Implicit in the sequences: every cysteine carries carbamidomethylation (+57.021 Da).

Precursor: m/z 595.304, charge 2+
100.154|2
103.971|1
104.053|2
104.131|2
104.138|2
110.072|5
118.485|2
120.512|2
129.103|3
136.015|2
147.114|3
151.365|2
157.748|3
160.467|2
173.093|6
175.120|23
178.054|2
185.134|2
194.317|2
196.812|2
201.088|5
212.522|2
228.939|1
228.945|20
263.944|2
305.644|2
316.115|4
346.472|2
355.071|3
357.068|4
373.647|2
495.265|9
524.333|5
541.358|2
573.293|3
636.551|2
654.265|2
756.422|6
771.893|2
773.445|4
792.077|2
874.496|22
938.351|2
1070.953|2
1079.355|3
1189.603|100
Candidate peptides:
#1 AEDTTMPIRR (almost certain, 99%)
Formula: C48H84N16O17S
Calculated monoisotopic mass: 1188.5921 Da
Matched intensity: 66%
Backbone bonds with an ion: 5 of 9
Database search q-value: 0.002
Organism: Mus musculus
Interpreted peaks:
100.154|2 ?
103.971|1 ?
104.053|2 imm. M
104.131|2 ?
104.138|2 ?
110.072|5 ?
118.485|2 ?
120.512|2 ?
129.103|3 ?
136.015|2 ?
147.114|3 ?
151.365|2 ?
157.748|3 ?
160.467|2 ?
173.093|6 a2
175.120|23 y1
178.054|2 ?
185.134|2 ?
194.317|2 ?
196.812|2 ?
201.088|5 b2
212.522|2 ?
228.939|1 ?
228.945|20 ?
263.944|2 ?
305.644|2 ?
316.115|4 b3
346.472|2 ?
355.071|3 ?
357.068|4 ?
373.647|2 ?
495.265|9 y8++
524.333|5 y4-NH3
541.358|2 y4
573.293|3 ?
636.551|2 ?
654.265|2 ?
756.422|6 y6-NH3
771.893|2 ?
773.445|4 y6
792.077|2 ?
874.496|22 y7
938.351|2 ?
1070.953|2 ?
1079.355|3 ?
1189.603|100 parent

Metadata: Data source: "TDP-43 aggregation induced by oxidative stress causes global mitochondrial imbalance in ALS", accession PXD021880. Species: Mus musculus. Proteolysis was carried out with trypsin. Data acquired on Q Exactive HF. Processing: isotope clusters collapsed and converted to charge 1; other peaks left as measured.